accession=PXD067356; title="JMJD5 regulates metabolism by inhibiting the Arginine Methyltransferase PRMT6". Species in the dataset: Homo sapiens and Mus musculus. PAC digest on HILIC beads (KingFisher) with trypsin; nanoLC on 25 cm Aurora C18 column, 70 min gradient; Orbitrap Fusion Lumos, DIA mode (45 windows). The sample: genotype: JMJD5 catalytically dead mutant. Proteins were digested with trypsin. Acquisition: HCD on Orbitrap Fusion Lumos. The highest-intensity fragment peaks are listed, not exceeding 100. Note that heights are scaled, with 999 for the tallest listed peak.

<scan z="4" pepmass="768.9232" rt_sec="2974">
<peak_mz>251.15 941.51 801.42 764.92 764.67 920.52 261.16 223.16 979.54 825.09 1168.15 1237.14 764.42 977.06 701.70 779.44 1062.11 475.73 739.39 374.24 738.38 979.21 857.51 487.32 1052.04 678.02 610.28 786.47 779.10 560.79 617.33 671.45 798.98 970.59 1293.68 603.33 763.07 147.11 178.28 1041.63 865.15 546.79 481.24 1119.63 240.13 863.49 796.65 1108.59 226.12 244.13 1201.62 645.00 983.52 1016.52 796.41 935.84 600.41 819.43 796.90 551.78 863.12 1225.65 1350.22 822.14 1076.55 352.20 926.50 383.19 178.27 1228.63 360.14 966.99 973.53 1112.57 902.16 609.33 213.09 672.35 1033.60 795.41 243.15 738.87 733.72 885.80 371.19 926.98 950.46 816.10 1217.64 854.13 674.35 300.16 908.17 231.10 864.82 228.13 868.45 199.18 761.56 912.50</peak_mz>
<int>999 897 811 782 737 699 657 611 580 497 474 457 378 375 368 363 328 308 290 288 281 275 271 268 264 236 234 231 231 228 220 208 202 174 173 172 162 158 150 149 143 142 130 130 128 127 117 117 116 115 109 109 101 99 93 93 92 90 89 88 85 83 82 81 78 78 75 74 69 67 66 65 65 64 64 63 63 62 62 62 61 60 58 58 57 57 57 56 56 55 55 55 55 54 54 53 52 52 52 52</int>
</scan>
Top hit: HLTEEKPDGLINEATRQVALADAILINK (prob. 99%)
PTMs: none; Molecular formula: C134H226N38O44; Precursor error: +0.7 ppm; From protein: Zinc-regulated GTPase metalloprotein activator 1A (ZNG1A, Q9BRT8); Position in protein: 177-204; Taxon: Homo sapiens; Order not shown by the fragments: A14-Q17
Assigned peaks:
147.11	y1
213.09	int PD
223.16	a2
228.13	int IN
231.10	int TE
243.15	y2-18
244.13	y2-17
251.15	b2
261.16	y2
300.16	int LAD
352.20	b3
360.14	int TEE
371.19	int ALAD
374.24	y3
383.19	int PDGL
475.73	b8^2
481.24	b4
487.32	y4
551.78	b10-18^2
560.79	b10^2
600.41	y5
610.28	b5
617.33	b11^2
645.00	b17^3
671.45	y6
674.35	b12^2
678.02	b18^3
701.70	b19^3
738.38	b6
738.87	b13^2
739.39	b20^3
763.07	b21^3
764.42	precursor-18^4
764.67	precursor-17^4
764.92	precursor-17^4 isotope
779.10	y22^3
779.44	y22^3 isotope
786.47	y7
798.98	y15^2
801.42	b22^3
825.09	b23^3
857.51	y8
863.49	y16^2
864.82	y24^3
865.15	y24^3 isotope
920.52	y17^2
941.51	y26^3
950.46	b8
966.99	b17^2
970.59	y9
977.06	y18^2
979.21	y27^3
979.54	y27^3 isotope
1016.52	b18^2
1033.60	y19^2
1041.63	y10
1052.04	b19^2
1062.11	y20^2
1108.59	b20^2
1119.63	y21^2
1168.15	y22^2
1201.62	b22^2
1228.63	b23-17^2
1237.14	b23^2
1293.68	b24^2
1350.22	b25^2